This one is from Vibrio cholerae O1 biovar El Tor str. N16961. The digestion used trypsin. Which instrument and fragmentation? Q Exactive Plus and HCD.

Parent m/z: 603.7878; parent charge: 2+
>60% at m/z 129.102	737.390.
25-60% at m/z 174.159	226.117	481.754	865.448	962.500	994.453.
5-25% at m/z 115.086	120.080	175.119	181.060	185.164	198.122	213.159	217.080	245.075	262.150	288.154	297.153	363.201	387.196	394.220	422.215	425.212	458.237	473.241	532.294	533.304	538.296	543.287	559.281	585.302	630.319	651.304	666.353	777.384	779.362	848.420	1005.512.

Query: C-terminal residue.
Arginine, written R.

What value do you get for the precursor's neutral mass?
(m/z − 1.00728) × 2 = 1205.561 Da.

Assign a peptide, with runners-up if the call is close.
DEPQAQLYSR
Probability correct: 0.99

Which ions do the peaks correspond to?
m/z 175.119: y1
m/z 198.122: int(PQ-CO)
m/z 217.080: a2
m/z 226.117: int(PQ)
m/z 245.075: b2
m/z 262.150: y2
m/z 297.153: int(PQA)
m/z 425.212: y3
m/z 473.241: y8-NH3(2+)
m/z 481.754: y8(2+)
m/z 538.296: y4
m/z 666.353: y5
m/z 737.390: y6
m/z 848.420: y7-NH3
m/z 865.448: y7
m/z 962.500: y8

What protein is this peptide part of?
Membrane protein insertase YidC (yidC, Q9KVY4), residues 267 to 276.

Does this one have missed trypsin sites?
None present.

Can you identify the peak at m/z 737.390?
The peak at m/z 737.390 comes from y6, that is, the last 6 residues (AQLYSR), charge 1+.

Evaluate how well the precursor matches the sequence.
With a calculated m/z of 603.7911, the error comes to -5.5 ppm.